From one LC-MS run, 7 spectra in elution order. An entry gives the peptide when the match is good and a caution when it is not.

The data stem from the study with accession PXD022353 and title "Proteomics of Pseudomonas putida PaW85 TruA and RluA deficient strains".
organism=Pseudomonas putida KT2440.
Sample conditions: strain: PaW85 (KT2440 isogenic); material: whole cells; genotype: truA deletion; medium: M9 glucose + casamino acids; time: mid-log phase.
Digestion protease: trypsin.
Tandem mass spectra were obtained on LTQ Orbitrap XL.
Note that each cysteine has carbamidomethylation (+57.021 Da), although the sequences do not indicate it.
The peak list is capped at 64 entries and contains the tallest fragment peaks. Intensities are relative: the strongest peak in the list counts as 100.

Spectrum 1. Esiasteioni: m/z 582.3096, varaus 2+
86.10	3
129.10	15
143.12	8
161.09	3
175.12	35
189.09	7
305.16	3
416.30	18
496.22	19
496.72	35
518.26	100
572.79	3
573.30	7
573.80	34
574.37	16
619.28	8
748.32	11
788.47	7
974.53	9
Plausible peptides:
1) TSGEDVASLKR selected as M+1 (0.50)
2) STGEDVASLKR selected as M+1 (0.45)
The evidence is split between these peptides.
Peak identities for the first candidate:
86.10	immonium L/I
161.09	a2
175.12	y1
189.09	b2
416.30	y3
573.30	parent-NH3^2
573.80	parent-NH3^2 13C
574.37	y5
788.47	y7
974.53	y9

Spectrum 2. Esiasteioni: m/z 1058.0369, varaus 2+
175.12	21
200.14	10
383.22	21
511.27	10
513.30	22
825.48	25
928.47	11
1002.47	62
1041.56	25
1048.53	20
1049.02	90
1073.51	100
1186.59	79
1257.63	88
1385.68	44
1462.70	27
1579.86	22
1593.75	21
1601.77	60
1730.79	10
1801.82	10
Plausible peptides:
1) AKLAESEQALANFTEQHAR selected as M+1 (0.99)
Molecular formula: C90H144N28O31 | Bond coverage: 12 of 18 | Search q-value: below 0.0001
Peak identities:
175.12	y1
200.14	b2
383.22	y3
511.27	y4
513.30	b5
928.47	b9
1002.47	y8
1041.56	b10
1048.53	parent-H2O^2
1049.02	parent-NH3^2
1073.51	y9
1186.59	y10
1257.63	y11
1385.68	y12
1601.77	y14
1730.79	y15
1801.82	y16

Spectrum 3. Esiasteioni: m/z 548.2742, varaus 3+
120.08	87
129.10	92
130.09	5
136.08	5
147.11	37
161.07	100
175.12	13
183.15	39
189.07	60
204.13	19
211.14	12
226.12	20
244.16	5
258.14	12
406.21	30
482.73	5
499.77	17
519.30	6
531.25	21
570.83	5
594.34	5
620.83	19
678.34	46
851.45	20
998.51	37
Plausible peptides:
1) GMVN(deam)NKFNAFIMQK (0.85)
2) GMVNN(deam)KFNAFIMQK (0.05)
Molecular formula: C73H115N19O20S2 | Bond coverage: 8 of 13
Peak identities for the first candidate:
120.08	immonium F
129.10	y1-H2O
130.09	y1-NH3
147.11	y1
161.07	a2
189.07	b2
258.14	y2-NH3
406.21	y3
519.30	y4
620.83	y10^2
678.34	y11^2
851.45	y7
998.51	y8

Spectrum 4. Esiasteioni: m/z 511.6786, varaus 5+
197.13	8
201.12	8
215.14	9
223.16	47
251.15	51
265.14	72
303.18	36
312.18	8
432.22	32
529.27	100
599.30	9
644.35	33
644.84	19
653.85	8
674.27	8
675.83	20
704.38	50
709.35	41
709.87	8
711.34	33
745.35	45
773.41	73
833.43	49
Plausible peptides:
1) LSQIVIHFKETPHYIFAPEQR selected as M+1 (0.60)
2) another sequence or form (0.40)
Peak identities:
201.12	b2
265.14	y4^2
303.18	y2
432.22	y3
529.27	y4

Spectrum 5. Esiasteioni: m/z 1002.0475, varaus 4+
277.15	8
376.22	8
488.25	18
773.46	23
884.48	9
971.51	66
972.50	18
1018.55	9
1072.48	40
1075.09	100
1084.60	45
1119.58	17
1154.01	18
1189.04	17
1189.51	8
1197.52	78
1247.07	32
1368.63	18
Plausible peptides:
1) RPASGKGAEIVNLTGGLATNQIPTTSVATLISDNPAQLVK selected as M+2 (0.50)
2) another sequence or form (0.50)
Peak identities:
884.48	y8
971.51	y9
1018.55	b21^2
1075.09	b22^2
1084.60	y10

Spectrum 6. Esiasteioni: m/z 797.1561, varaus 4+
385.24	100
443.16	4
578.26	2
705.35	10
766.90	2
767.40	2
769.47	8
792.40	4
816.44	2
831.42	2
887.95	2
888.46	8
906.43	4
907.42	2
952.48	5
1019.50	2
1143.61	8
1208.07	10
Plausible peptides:
1) RPTAQLLMTMHELEGEPFFADPREVLR selected as M+2 (0.30)
2) RPTAQLLMTMHEIEGEPFFADPREVLR selected as M+2 (0.30)
3) another sequence or form (0.40)
The sequence fits with Ile and with Leu.
Peak identities for the first candidate:
385.24	y6^2
578.26	internal-PFFAD
705.35	b12^2
766.90	y13^2
767.40	y13^2 13C
769.47	y6
792.40	parent-NH3^4
831.42	y14^2
887.95	y15^2
888.46	y15^2 13C
952.48	y16^2
1143.61	b10
1208.07	b21^2

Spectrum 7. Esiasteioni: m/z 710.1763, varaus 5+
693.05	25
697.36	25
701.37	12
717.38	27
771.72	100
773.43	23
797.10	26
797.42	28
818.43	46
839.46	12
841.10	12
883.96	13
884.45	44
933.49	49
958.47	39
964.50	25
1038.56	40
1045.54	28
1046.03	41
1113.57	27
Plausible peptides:
1) GGLQVGDVILSMNGQPIVMSADLPHLVGGLKDGEK selected as M+2 (0.50)
2) GGLQVGDVILSMN(deam)GQPIVMSADLPHLVGGLKDGEK selected as M+1 (0.10)
3) another sequence or form (0.40)
A deamidated peptide is hard to tell from a heavier isotope of the unmodified one.
Peak identities for the first candidate:
818.43	y16^2
839.46	b9
883.96	y17^2
933.49	y18^2
1038.56	y20^2